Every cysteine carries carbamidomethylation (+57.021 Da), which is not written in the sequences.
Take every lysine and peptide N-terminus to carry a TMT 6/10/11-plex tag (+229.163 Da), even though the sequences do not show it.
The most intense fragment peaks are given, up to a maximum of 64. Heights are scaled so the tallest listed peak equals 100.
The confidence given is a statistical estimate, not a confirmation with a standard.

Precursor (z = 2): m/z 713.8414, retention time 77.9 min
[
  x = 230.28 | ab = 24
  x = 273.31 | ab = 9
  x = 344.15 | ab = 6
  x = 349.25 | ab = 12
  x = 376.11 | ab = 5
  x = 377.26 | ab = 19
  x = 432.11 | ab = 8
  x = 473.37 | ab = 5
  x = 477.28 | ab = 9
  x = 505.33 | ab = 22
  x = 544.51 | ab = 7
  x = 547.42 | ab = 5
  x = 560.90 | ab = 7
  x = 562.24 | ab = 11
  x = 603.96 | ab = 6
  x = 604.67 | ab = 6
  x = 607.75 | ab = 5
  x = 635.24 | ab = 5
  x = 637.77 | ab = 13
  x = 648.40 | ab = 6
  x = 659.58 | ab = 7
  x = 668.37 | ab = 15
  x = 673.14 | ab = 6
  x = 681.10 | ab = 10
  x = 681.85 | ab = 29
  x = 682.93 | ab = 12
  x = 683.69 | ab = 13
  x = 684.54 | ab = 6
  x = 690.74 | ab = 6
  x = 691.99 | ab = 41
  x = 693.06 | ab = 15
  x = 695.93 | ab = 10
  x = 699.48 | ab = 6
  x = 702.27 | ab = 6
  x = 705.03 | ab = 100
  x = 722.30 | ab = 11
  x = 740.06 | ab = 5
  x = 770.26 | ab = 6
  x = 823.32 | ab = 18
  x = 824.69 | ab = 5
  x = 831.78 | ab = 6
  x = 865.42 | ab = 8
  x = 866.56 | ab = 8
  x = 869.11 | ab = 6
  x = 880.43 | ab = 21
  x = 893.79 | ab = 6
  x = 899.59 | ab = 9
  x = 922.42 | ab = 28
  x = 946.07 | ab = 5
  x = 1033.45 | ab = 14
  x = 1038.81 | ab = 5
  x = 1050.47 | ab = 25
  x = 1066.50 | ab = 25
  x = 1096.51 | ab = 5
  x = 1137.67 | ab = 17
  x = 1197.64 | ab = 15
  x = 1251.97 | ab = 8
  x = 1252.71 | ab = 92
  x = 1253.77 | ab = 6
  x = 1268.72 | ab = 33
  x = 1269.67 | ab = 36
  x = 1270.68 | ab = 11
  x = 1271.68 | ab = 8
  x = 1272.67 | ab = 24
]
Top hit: FQGCTGWADR
Confidence in the match: confident, 99%
Modifications: only the fixed ones
Precursor error: +1.4 ppm
Intensity explained: 47%
Protein match: Serine/threonine-protein kinase EDR1 (PAPYR_1625, A0ABQ8UV07)
Order not fixed by the main ion series: none
Peak labels: y4 = 547.42 | y7 = 865.42 | y8 = 922.42 | y9 = 1050.47 | b1 = 377.26 | b2 = 505.33 | b3 = 562.24 | b4 = 722.30 | b5 = 823.32 | b6 = 880.43 | b7 = 1066.50 | b8 = 1137.67 | b9 = 1252.71 | y9-NH3 = 1033.45 | a1 = 349.25 | a2 = 477.28 | precursor-H2O++ = 705.03 | b9 iso1 = 1253.77

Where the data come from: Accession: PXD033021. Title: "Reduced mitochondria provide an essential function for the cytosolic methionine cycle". The sample was sourced from Paratrimastix pyriformis. Recorded for this sample: material: cells; tmt channels: differential centrifugation subcellular fractions (LOPIT). The protease used was trypsin. The instrument was Orbitrap Fusion, and the fragmentation method was CID. Low-resolution MS/MS; allow 0.5 m/z on fragment masses.